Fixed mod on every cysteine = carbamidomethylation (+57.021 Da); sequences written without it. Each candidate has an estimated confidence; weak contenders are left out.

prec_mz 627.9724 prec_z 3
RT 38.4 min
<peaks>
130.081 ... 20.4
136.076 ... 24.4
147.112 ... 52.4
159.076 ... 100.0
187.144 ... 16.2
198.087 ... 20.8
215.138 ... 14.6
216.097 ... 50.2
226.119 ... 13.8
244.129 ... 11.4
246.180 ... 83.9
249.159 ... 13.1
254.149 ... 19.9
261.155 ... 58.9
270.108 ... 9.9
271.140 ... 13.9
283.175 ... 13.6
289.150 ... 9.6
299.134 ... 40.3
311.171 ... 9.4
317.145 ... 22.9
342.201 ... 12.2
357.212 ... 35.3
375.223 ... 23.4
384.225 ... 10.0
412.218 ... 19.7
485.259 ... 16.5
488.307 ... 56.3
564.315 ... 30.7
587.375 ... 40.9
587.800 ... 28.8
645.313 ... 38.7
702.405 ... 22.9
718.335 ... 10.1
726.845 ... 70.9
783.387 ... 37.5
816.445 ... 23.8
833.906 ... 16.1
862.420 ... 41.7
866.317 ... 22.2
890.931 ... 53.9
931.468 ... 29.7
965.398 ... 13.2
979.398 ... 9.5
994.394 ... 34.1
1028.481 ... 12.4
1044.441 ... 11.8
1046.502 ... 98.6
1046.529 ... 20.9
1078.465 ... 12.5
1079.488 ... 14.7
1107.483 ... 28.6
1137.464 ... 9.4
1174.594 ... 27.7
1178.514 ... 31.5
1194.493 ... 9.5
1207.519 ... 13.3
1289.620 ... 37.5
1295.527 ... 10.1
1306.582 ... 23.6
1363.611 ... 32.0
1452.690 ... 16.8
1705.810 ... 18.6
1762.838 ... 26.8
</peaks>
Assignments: 147.112 is y1+ | 246.180 is y2+ | 375.223 is y3+ | 488.307 is y4+ | 587.375 is y5+ | 702.405 is y6+ | 816.445 is y7+ | 931.468 is y8+ | 1046.502 is y9+ | 1174.594 is y10+ | 587.800 is y10++ | 1289.620 is y11+ | 645.313 is y11++ | 1452.690 is y12+ | 726.845 is y12++ | 783.387 is y13++ | 833.906 is y14++ | 862.420 is y15++ | 890.931 is y16++ | 159.076 is b2+ | 216.097 is b3+ | 317.145 is b4+ | 1295.527 is b12+ | 357.212 is y3-H2O+ | 1028.481 is y9-H2O+ | 718.335 is y12-NH3++ | 1705.810 is y15-H2O+ | 1762.838 is y16-H2O+ | 198.087 is b3-H2O+ | 299.134 is b4-H2O+ | 412.218 is b5-H2O+ | 289.150 is a4+ | 187.144 is internal TL-CO | 215.138 is internal TL | 244.129 is internal DK | 342.201 is internal VLE | 136.076 is Y immonium
Best candidate: TGGTLYDKDDNDVLEVK (almost certain)
Modified residues: none | Theoretical neutral mass: 1880.9004 Da | Precursor error: -2.6 ppm | Matched intensity: 71% | From protein: NmrA-like domain-containing protein (SMACR_06926, A0A8S8ZX20) | Precursor neutral mass: 1880.895 Da | Termini: one end was not made by the enzyme | Residues the ladder does not order: none

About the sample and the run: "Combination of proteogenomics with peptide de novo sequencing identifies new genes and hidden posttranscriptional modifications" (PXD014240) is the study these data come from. The biological source of the sample is Sordaria macrospora. The digesting enzyme was trypsin.